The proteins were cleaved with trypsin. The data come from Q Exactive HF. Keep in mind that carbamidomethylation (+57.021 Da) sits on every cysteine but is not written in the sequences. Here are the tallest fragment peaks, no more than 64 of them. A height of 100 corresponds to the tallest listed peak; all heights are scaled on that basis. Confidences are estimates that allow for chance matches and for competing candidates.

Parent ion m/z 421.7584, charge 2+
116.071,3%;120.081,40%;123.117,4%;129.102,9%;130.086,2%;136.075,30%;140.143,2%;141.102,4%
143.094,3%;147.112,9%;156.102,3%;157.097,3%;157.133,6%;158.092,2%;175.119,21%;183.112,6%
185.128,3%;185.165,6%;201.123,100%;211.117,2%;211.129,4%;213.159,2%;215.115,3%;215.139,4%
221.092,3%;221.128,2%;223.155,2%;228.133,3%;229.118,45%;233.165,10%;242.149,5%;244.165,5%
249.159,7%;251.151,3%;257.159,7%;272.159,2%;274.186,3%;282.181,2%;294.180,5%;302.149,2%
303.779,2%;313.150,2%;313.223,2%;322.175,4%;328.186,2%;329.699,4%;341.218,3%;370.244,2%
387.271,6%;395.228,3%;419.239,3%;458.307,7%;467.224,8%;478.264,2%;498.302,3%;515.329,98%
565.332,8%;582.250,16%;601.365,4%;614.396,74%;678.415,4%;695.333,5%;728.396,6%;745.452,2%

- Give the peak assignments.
  129.102 (internal VG-CO); 157.097 (internal VG); 157.133 (internal AI-CO); 158.092 (y1-NH3+); 175.119 (y1+); 185.128 (internal AI); 185.165 (internal LV-CO); 201.123 (a2+); 213.159 (internal LV); 228.133 (internal VGA); 229.118 (b2+); 242.149 (internal GAI); 257.159 (y2-NH3+); 274.186 (y2+); 328.186 (b3+); 341.218 (internal LVGA); 370.244 (y3-NH3+); 387.271 (y3+); 458.307 (y4+); 498.302 (y5-NH3+); 515.329 (y5+); 614.396 (y6+)

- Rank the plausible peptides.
  1) DLVGAIVR	99%

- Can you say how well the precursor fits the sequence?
  +0.1 ppm, based on a calculated m/z of 421.7584.

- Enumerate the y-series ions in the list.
  y1, y2, y3, y4, y5 and y6.